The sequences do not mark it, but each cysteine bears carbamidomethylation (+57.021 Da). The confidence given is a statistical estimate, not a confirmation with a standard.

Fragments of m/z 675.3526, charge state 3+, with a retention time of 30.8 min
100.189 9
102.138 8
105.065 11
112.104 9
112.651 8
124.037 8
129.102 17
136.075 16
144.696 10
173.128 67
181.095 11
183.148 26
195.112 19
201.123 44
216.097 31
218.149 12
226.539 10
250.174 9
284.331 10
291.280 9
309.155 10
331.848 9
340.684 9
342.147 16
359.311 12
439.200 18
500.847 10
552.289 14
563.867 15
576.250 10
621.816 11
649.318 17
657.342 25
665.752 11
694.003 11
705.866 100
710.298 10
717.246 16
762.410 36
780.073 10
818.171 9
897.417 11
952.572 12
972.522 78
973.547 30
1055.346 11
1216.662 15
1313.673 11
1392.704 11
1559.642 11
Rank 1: SLSQPTPPPM[Oxidation]PILSQSEAK
Assignment confidence: 90%
Runners-up: none
Molecular formula: C88H146N22O30S
Mass error: +3.1 ppm
Explained intensity: 55%
Protein match: Microtubule-actin cross-linking factor 1, isoforms 6/7 (MACF1, O94854)
Residues: 3094-3112
Residues the ladder does not order: S1-L2, S3-T6, P8-M10, P11-I12, S14-E17, A18-K19
Annotated peaks: y13++ = 705.866 | y9+ = 972.522 | a2+ = 173.128 | b2+ = 201.123 | y7+ = 762.410 | int(SQ) = 216.097 | y12++ = 657.342 | int(PP) = 195.112 | int(PPPM[Oxidation]) = 439.200 | y1-H2O+ = 129.102 | y6+ = 649.318 | int(PPM[Oxidation]) = 342.147 | y2+ = 218.149 | y13-H2O+ = 1392.704 | y12+ = 1313.673

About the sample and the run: Species: Homo sapiens. The protein sample was treated with trypsin for digestion. Fragmentation = HCD.